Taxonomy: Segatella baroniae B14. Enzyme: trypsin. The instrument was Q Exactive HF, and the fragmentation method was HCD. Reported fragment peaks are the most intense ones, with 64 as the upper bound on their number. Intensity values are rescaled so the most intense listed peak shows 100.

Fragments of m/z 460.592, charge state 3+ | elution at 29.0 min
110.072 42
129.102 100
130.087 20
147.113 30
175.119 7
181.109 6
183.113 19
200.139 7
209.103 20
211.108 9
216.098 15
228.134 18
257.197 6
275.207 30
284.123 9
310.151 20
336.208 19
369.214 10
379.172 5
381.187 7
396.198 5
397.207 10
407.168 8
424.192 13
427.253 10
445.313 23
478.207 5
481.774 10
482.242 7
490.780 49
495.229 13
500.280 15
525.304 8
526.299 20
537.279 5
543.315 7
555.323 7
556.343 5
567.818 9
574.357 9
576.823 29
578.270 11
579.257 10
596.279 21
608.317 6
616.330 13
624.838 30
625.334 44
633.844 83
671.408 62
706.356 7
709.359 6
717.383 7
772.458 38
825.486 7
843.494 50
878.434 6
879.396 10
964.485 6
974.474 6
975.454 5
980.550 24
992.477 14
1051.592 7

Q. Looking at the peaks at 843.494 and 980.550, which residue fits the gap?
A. A difference of 137.056 is observed; it matches histidine (H), residue mass 137.059.

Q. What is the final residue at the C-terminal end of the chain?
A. The residue is lysine (K).

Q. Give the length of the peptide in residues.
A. Its length is 13 residues.

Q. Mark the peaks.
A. 110.072 imm H; 129.102 y1-H2O; 130.087 y1-NH3; 147.113 y1; 181.109 internal AH-CO; 200.139 a2; 209.103 internal AH; 211.108 b2-NH3; 216.098 internal NT; 228.134 b2; 257.197 y2-H2O; 275.207 y2; 284.123 internal PEG; 310.151 internal TAH; 336.208 y6 2+; 381.187 internal TAHA; 397.207 internal PEGI; 424.192 internal NTAH; 445.313 y4; 481.774 y9-H2O 2+; 490.780 y9 2+; 525.304 internal PEGIK; 526.299 y10 2+; 537.279 b5; 556.343 y5-H2O; 567.818 y11-H2O 2+; 574.357 y5; 576.823 y11 2+; 608.317 b6; 624.838 y12-H2O 2+; 625.334 y12-NH3 2+; 633.844 y12 2+; 671.408 y6; 709.359 b7; 772.458 y7; 825.486 y8-H2O; 843.494 y8; 964.485 a10; 974.474 b10-H2O; 975.454 b10-NH3; 980.550 y9; 992.477 b10; 1051.592 y10

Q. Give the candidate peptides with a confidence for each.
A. INTAHATPEGIKK (0.99)

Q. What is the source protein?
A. Pyruvate kinase (pyk, D8DYP8), residues 33 to 45.

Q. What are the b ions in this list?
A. b2, b5, b6, b7 and b10.

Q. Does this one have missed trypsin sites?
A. 1 missed: after K12.